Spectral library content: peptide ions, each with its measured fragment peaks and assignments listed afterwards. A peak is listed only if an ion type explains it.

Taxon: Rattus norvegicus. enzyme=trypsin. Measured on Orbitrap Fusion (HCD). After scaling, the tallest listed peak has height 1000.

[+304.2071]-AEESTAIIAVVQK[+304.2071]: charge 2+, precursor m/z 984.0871
(305.214,366) "cleaved tag"
(348.256,158) "a1"
(376.251,371) "b1"
(451.320,752) "y1"
(477.299,49) "a2"
(505.294,308) "b2"
(561.369,53) "y2-H2O"
(562.352,129) "y2-NH3"
(579.378,620) "y2"
(606.341,77) "a3"
(634.336,304) "b3"
(678.446,603) "y3"
(693.373,48) "a4"
(721.368,157) "b4"
(777.515,275) "y4"
(794.420,45) "a5"
(804.405,115) "b5-H2O"
(822.416,325) "b5"
(848.552,409) "y5"
(865.457,86) "a6"
(875.442,199) "b6-H2O"
(893.453,989) "b6"
(961.636,301) "y6"
(978.541,108) "a7"
(1006.537,1000) "b7"
(1074.721,124) "y7"
(1119.620,519) "b8"
(1145.755,62) "y8"
(1190.658,489) "b9"
(1261.728,36) "a10"
(1289.726,230) "b10"
(1388.796,82) "b11"
Chance of being right: 99%

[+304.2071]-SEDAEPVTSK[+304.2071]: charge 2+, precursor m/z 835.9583
(305.214,546) "cleaved tag"
(364.252,74) "a1"
(392.246,265) "b1"
(451.320,525) "y1"
(493.295,81) "a2"
(521.289,261) "b2"
(538.352,538) "y2"
(636.316,1000) "b3"
(639.399,622) "y3"
(679.358,68) "a4"
(707.353,486) "b4"
(738.467,93) "y4"
(817.511,80) "y5-H2O"
(818.386,84) "b5-H2O"
(826.955,124) "parent-H2O^2"
(933.447,157) "b6"
(946.554,78) "y6-H2O"
(964.562,121) "y6"
(1004.522,101) "a7"
(1032.515,308) "b7"
(1035.600,246) "y7"
(1133.562,89) "b8"
(1220.592,53) "b9"
Chance of being right: 99%

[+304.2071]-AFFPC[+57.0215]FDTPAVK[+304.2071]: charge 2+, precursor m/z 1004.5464
(120.081,52) "immonium F"
(141.102,22) "internal PA-CO"
(169.097,35) "internal PA"
(230.096,59) "internal PC[+57.0215]-CO"
(258.091,194) "internal PC[+57.0215]"
(270.145,27) "internal TPA"
(305.214,257) "cleaved tag"
(348.257,262) "a1"
(376.252,936) "b1"
(405.159,95) "internal FPC[+57.0215]"
(423.133,37) "internal C[+57.0215]FD"
(451.320,691) "y1"
(495.325,209) "a2"
(520.186,217) "internal PC[+57.0215]FD"
(523.320,1000) "b2"
(524.181,22) "internal C[+57.0215]FDT"
(550.388,293) "y2"
(621.234,76) "internal PC[+57.0215]FDT"
(621.425,70) "y3"
(642.393,425) "a3"
(670.388,859) "b3"
(718.478,766) "y4"
(801.515,26) "y5-H2O"
(819.526,296) "y5"
(899.476,37) "a5"
(927.471,70) "b5"
(934.553,70) "y6"
(1046.545,32) "a6"
(1074.540,23) "b6"
(1081.621,39) "y7"
(1189.566,144) "b7"
(1241.652,28) "y8"
(1290.615,69) "b8"
(1320.691,35) "y9-H2O"
(1338.705,190) "y9"
(1458.701,27) "b10"
(1485.772,31) "y10"
Chance of being right: 99%

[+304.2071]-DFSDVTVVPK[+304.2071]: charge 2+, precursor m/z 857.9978
(201.123,34) "internal VT"
(305.215,174) "cleaved tag"
(420.242,213) "b1"
(451.320,200) "y1"
(539.315,27) "a2"
(548.373,1000) "y2"
(567.310,64) "b2"
(647.441,126) "y3"
(654.341,48) "b3"
(746.511,18) "y4"
(769.369,353) "b4"
(840.441,36) "a5"
(847.556,42) "y5"
(868.437,160) "b5"
(946.625,21) "y6"
(951.474,145) "b6-H2O"
(969.485,198) "b6"
(1040.558,46) "a7"
(1050.542,111) "b7-H2O"
(1068.553,192) "b7"
(1139.634,21) "a8"
(1167.621,180) "b8"
Chance of being right: 99%

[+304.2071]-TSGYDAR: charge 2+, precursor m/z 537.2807
(136.076,50) "immonium Y"
(157.108,15) "y1-H2O"
(158.092,73) "y1-NH3"
(175.119,232) "y1"
(229.130,75) "y2-NH3"
(246.156,1000) "y2"
(279.098,13) "internal YD"
(305.215,53) "cleaved tag"
(336.119,12) "internal GYD"
(344.156,17) "y3-NH3"
(406.263,39) "b1"
(423.151,17) "internal SGYD"
(493.294,25) "b2"
(550.316,62) "b3"
(668.300,25) "y6"
(685.384,18) "a4"
(713.379,36) "b4"
(828.406,133) "b5"
Chance of being right: 99%

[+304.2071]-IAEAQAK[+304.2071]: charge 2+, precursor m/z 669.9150
(305.214,904) "cleaved tag"
(390.303,530) "a1"
(400.183,55) "internal AEAQ"
(418.298,1000) "b1"
(451.320,679) "y1"
(489.335,432) "b2"
(522.357,634) "y2"
(590.383,85) "a3"
(618.378,766) "b3"
(632.404,50) "y3-H2O"
(633.388,154) "y3-NH3"
(650.415,318) "y3"
(660.909,48) "parent-H2O^2"
(689.415,434) "b4"
(721.453,353) "y4"
(789.479,97) "a5"
(817.473,383) "b5"
(850.494,155) "y5"
(888.511,300) "b6"
(921.531,474) "y6"
Chance of being right: 99%